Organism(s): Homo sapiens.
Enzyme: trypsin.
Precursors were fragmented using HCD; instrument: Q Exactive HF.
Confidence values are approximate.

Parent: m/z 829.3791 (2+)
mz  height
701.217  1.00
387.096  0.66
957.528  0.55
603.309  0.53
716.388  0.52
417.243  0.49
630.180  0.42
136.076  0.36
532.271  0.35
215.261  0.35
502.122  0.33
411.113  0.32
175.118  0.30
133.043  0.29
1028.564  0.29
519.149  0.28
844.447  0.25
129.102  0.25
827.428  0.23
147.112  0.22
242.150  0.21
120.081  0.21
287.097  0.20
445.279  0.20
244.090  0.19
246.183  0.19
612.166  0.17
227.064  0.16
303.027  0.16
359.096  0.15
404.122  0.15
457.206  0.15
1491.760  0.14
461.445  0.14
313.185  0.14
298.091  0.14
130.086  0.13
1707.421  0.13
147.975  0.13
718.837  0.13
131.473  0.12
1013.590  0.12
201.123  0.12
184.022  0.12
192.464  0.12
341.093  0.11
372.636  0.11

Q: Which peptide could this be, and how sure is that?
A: [Gln->pyro-Glu]-QDC[Carbamidomethyl]DQALQLADGNVK [almost certain, 99%]

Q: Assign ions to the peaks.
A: b6 701.22 | b3 387.10 | y9 957.53 | y6 603.31 | y7 716.39 | y4 417.24 | b5 630.18 | y5 532.27 | b4 502.12 | Imm-C(cam) 133.04 | y10 1028.56 | internal-DC[Carbamidomethyl]DQ 519.15 | y8 844.45 | y1-H2O 129.10 | y8-NH3 827.43 | y1 147.11 | internal-LQ 242.15 | internal-DGN 287.10 | internal-DQ 244.09 | y2 246.18 | b5-H2O 612.17 | b2 227.06 | a3 359.10 | internal-C[Carbamidomethyl]DQ 404.12 | internal-QAL 313.19 | y1-NH3 130.09

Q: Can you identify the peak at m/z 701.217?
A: Ion: b6. m/z: 701.217. Corresponds to the first 6 residues (QDCDQA), charge 1+.

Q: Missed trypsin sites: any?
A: No.

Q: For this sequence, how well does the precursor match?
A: Calc. m/z 829.3780, error +1.4 ppm.